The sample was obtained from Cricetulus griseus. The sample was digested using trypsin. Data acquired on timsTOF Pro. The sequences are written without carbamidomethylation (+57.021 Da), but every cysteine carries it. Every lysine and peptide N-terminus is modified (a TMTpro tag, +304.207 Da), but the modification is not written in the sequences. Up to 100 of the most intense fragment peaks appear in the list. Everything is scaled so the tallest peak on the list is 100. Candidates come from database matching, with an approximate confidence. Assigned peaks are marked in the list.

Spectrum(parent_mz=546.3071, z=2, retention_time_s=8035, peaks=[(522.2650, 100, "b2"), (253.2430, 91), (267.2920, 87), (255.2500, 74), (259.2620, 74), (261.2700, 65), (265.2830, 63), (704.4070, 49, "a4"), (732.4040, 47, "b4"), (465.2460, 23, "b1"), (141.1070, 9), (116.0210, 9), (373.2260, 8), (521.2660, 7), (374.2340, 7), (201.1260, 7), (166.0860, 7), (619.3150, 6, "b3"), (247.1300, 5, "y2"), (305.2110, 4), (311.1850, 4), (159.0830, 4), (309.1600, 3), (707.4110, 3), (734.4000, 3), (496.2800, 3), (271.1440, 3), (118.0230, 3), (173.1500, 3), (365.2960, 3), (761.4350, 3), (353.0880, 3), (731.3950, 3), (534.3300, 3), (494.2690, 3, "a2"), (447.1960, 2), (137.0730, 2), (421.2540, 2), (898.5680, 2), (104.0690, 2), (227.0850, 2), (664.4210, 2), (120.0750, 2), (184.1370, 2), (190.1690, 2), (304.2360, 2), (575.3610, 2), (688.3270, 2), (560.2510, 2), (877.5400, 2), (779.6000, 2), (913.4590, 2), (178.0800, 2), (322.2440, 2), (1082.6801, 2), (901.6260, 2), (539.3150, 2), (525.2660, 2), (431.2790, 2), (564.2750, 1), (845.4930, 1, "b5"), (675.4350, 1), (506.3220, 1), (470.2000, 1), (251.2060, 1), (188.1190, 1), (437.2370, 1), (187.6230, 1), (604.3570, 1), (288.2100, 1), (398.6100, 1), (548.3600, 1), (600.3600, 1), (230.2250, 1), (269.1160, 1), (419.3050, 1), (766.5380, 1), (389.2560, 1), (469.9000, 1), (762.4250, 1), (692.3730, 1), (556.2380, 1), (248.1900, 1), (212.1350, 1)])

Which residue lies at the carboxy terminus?
Leucine or isoleucine, written L/I.

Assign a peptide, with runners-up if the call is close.
CGPLIDL
Probability: 0.90

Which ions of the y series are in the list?
y2.

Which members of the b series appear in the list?
b1, b2, b3, b4 and b5.

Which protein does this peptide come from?
threonine--tRNA ligase (Tars3, A0A8C2MPQ3), residues 322 to 328 (shared; other genes: 1).